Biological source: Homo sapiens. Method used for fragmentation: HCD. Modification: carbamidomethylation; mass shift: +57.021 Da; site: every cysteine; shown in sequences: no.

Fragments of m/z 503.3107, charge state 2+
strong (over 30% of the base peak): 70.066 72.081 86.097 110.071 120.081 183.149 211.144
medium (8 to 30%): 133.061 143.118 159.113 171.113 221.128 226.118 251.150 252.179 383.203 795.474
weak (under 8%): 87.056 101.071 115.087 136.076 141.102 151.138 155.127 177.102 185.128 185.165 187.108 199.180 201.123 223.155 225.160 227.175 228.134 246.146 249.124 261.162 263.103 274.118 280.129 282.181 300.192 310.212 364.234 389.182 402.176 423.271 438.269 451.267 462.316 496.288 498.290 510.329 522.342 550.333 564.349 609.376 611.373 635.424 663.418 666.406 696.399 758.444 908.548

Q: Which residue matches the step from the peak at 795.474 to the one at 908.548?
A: The gap equals 113.074 and corresponds to leucine or isoleucine (L/I), which has a residue mass of 113.084.

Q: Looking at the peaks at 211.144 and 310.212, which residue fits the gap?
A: Gap of 99.068 observed, consistent with residue mass 99.068 for valine (V).

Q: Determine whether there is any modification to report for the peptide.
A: No, there is none to report.

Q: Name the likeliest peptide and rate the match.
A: PLVSLLHLN (very strong)

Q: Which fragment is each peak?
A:
* 133.061 = y1
* 246.146 = y2
* 383.203 = y3
* 496.288 = y4
* 609.376 = y5
* 696.399 = y6
* 795.474 = y7
* 908.548 = y8
* 211.144 = b2
* 310.212 = b3
* 510.329 = b5
* 228.134 = y2-H2O
* 183.149 = a2
* 159.113 = int VS-CO
* 187.108 = int VS
* 199.180 = int LL-CO
* 201.123 = int SL
* 223.155 = int LH-CO
* 227.175 = int LL
* 251.150 = int LH
* 282.181 = int LVS-H2O
* 300.192 = int LVS
* 364.234 = int LLH
* 451.267 = int SLLH
* 70.066 = P immonium
* 72.081 = V immonium
* 86.097 = L/I immonium
* 87.056 = N immonium
* 110.071 = H immonium